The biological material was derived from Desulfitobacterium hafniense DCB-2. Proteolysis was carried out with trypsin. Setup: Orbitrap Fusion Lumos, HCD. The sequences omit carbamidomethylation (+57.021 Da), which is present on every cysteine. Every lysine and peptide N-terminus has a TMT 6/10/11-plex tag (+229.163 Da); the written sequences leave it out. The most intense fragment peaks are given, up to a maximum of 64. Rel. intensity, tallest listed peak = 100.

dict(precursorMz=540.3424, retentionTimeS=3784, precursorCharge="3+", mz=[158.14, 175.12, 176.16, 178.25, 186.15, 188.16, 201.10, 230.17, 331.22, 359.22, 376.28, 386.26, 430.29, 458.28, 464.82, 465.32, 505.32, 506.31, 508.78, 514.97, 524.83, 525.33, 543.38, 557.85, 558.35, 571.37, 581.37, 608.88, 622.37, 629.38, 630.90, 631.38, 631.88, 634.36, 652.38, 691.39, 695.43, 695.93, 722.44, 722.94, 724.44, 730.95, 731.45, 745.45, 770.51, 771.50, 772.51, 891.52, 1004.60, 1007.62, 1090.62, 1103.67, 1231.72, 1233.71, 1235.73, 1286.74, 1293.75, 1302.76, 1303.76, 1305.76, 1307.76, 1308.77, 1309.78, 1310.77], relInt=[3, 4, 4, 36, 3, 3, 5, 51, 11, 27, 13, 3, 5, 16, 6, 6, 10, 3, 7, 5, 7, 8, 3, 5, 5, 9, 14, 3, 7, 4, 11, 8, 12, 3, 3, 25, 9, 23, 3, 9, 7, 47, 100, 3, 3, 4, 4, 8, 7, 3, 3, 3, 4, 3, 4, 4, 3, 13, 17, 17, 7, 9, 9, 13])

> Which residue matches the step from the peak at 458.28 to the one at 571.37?
The residue matching the gap of 113.09 is leucine or isoleucine (L/I), residue mass 113.08.

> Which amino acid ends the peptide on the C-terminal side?
Lysine, i.e. K.

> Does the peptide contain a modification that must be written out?
No, none.

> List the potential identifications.
EVIKGEEK - 99%

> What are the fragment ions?
  230.17 whole tag
  359.22 b1
  691.39 y4
  458.28 b2
  581.37 y6^2+
  376.28 y1
  630.90 y7^2+
  331.22 a1
  505.32 y2
  571.37 b3
  525.33 y5^2+ iso1
  524.83 y5^2+
  622.37 b7^2+
  465.32 b4^2+ iso1
  464.82 b4^2+
  558.35 b6^2+ iso1
  430.29 a2
  557.85 b6^2+
  543.38 a3
  634.36 y3

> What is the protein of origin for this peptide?
DUF4179 domain-containing protein (Dhaf_2272, B8FSU2), residues 385 to 392.

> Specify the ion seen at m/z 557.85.
The peak at m/z 557.85 belongs to b6^2+, i.e. the first 6 residues (EVIKGE), charge 2+.